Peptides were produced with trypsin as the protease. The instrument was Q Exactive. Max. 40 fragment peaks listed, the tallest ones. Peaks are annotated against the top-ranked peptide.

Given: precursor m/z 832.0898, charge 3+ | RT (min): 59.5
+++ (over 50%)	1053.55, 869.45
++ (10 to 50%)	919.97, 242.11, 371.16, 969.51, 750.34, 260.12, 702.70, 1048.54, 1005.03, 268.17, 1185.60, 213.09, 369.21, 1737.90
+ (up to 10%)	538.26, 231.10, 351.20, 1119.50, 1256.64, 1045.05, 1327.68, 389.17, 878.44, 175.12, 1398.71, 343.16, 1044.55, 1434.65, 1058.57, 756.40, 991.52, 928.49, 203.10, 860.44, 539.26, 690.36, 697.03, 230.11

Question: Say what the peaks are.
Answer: 175.12 y1 +R | 538.26 y4 +EYA | 750.34 y6 +PD | 878.44 y7 +K | 991.52 y8 +L | 1048.54 y9 +G | 1185.60 y10 +H | 1256.64 y11 +A | 1327.68 y12 +A | 1398.71 y13 +A | 756.40 y14(2+) +L | 1737.90 y16 +PE | 869.45 y16(2+) | 919.97 y17(2+) +T | 969.51 y18(2+) +V | 1005.03 y19(2+) +A | 1053.55 y20(2+) +P | 260.12 b3 +SAT | 389.17 b4 +E | 860.44 y16-18(2+) | 1044.55 y20-18(2+) | 1045.05 y20-17(2+) | 242.11 b3-18 | 371.16 b4-18 | 203.10 int TE-28 | 213.09 int PD | 231.10 int TE | 268.17 int PAV | 369.21 int PAVT

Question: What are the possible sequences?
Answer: {"SATEPAVTPELAAAHGLKPDEYAR": "99%"}

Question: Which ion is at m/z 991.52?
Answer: The peak at m/z 991.52 is y8: the last 8 residues (LKPDEYAR), charge 1+.